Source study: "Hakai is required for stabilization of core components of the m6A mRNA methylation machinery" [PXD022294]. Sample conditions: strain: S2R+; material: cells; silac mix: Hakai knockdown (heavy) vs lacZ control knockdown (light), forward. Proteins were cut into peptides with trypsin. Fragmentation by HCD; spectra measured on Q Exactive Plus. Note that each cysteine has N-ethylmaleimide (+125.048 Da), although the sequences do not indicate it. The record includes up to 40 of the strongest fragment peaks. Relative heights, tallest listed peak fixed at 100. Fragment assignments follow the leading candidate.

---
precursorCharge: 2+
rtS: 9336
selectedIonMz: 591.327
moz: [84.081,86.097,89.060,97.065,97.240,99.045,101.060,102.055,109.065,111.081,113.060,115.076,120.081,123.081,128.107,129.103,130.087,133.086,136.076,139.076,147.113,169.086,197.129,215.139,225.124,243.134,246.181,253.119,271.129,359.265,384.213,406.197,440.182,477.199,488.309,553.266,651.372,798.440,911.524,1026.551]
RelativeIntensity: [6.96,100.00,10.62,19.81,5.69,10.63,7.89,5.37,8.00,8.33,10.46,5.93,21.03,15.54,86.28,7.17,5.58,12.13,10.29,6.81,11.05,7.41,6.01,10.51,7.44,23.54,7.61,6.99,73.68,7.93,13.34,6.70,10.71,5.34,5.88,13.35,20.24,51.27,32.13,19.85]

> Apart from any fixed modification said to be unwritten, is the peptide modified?
Yes: acetylation on the N-terminus.

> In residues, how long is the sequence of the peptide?
It has 9 residues.

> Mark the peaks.
147.113 -> y1 +K, 246.181 -> y2 +V, 359.265 -> y3 +L, 488.309 -> y4 +E, 651.372 -> y5 +Y, 798.440 -> y6 +F, 911.524 -> y7 +I, 1026.551 -> y8 +D, 271.129 -> b2 +(ac)-ID, 384.213 -> b3 +I, 129.103 -> y1-H2O, 130.087 -> y1-NH3, 253.119 -> b2-H2O, 128.107 -> a1, 243.134 -> a2, 406.197 -> int YEL, 440.182 -> int FYE, 553.266 -> int IFYE, 84.081 -> Imm-K-NH3, 86.097 -> Imm-L/I, 102.055 -> Imm-E, 120.081 -> Imm-F, 136.076 -> Imm-Y

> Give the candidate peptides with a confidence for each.
(ac)-IDIFYELVK
Conf.: highly likely
Alternatives: nothing close

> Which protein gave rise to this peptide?
Eukaryotic translation initiation factor 5 (eIF5, Q9VXK6), residues 261 to 269.